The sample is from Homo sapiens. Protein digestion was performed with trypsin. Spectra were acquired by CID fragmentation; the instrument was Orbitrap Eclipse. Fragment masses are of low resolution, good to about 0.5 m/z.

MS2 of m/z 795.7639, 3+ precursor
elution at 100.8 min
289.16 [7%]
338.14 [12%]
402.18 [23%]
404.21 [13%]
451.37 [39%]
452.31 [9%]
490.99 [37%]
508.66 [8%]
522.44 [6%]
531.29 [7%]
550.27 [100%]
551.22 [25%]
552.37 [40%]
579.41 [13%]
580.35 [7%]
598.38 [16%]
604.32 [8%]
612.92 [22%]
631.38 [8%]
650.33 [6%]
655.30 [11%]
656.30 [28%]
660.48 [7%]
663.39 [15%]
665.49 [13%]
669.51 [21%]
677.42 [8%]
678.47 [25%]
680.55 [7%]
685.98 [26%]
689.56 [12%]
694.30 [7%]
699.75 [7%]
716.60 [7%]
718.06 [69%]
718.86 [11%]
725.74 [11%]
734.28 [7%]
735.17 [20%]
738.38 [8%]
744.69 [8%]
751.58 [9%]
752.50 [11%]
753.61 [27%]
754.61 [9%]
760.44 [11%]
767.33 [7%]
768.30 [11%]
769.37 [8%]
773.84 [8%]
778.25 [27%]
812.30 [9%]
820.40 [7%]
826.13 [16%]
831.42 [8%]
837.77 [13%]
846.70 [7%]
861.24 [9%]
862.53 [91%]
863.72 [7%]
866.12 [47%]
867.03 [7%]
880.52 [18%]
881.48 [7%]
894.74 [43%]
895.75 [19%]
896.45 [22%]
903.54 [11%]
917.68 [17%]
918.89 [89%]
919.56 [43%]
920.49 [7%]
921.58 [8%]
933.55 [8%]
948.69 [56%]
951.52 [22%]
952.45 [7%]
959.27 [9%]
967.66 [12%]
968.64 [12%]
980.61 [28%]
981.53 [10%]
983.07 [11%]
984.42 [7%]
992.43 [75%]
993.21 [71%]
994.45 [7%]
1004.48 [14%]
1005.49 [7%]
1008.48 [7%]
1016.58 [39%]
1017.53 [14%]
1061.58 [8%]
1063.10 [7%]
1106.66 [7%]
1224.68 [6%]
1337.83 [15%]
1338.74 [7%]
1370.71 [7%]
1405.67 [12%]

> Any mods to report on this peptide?
Yes, this peptide has acetylation on the N-terminus and a TMTpro tag on K21.

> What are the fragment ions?
451.37 → y1 +K[+304.2071]
552.37 → y2 +T
665.49 → y3 +L
980.61 → y6 +PAF
490.99 → y6^2
689.56 → y10^2
718.06 → y11^2 +G
753.61 → y12^2 +A
866.12 → y15^2 +PGA
894.74 → y16^2 +G
992.43 → y18^2 +PV
1106.66 → y20^2 +DL
289.16 → b2 +[+42.0106]-MD
402.18 → b3 +L
598.38 → b5 +PV
655.30 → b6 +G
880.52 → b9 +PGA
951.52 → b10 +A
1008.48 → b11 +G
1405.67 → b15
861.24 → b18^2 +PAF
917.68 → b19^2 +L
1061.58 → y7-H2O
680.55 → y10-H2O^2
734.28 → b7-H2O
694.30 → b15-H2O^2
452.31 → y1 M+1
881.48 → b9 M+1
952.45 → b10 M+1
981.53 → y6 M+1

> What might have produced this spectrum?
{"[+42.0106]-MDLPVGPGAAGPSNVPAFLTK[+304.2071]": "confident"}

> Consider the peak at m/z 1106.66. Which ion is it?
m/z 1106.66 is assigned as y20^2, that is, the last 20 residues (DLPVGPGAAGPSNVPAFLTK), charge 2+.

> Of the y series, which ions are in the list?
y1, y2, y3, y6, y10, y11, y12, y15, y16, y18 and y20.